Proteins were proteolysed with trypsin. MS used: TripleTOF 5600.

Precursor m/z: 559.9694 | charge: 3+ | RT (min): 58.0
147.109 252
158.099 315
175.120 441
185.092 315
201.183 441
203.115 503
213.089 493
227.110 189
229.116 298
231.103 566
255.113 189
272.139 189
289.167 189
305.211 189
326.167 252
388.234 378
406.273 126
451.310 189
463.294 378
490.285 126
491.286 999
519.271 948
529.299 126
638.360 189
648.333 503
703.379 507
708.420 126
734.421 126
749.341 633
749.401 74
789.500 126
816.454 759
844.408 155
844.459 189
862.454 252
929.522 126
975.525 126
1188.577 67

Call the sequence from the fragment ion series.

With m/z 559.9694 and charge 3+, the precursor has a neutral mass of 1676.886 Da.

Beginning at water plus a proton (19.018), read the y ions from the C-terminus:
y1 175.120: +156.102 = R
y2 289.167: +114.047 = N
y3 388.234: +99.067 = V
y4 519.271: +131.037 = M
y? 862.454: +343.183 = an unresolved gap
y? 975.525: +113.071 = L/I
How far from the last y ion to MH+? 702.37 = an unresolved gap

From the N-terminus, the b series, with one proton (1.007) as its origin:
b1 491.286: +490.279 = W with the terminal +304.21
b3 703.379: +212.093 = possibly D + P
b4 816.454: +113.075 = L/I
b5 929.522: +113.068 = L/I

From b 929.522, y 519.271 and the neutral mass: 230.11 = possibly E + T, or M + V

Combined: [iTRAQ8plex]-W[gap 212.093]LL[gap 230.11]MVNR. These steps give only the mass of each gap. Read L as L or I.

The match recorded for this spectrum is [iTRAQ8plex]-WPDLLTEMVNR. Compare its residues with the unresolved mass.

Gap 212.093 -> PD (212.080)
Gap 230.11 -> TE (230.090)
Its calculated mass is 1676.886 Da, and the precursor gives 1676.886.

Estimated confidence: confident
Matched peaks: y1 175.120; y2 289.167; y3 388.234; y4 519.271; y7 862.454; y8 975.525; b1 491.286; b3 703.379; b4 816.454; b5 929.522; y2-NH3 272.139; a1 463.294; PD-CO internal 185.092; PD internal 213.089; tag ion 305.211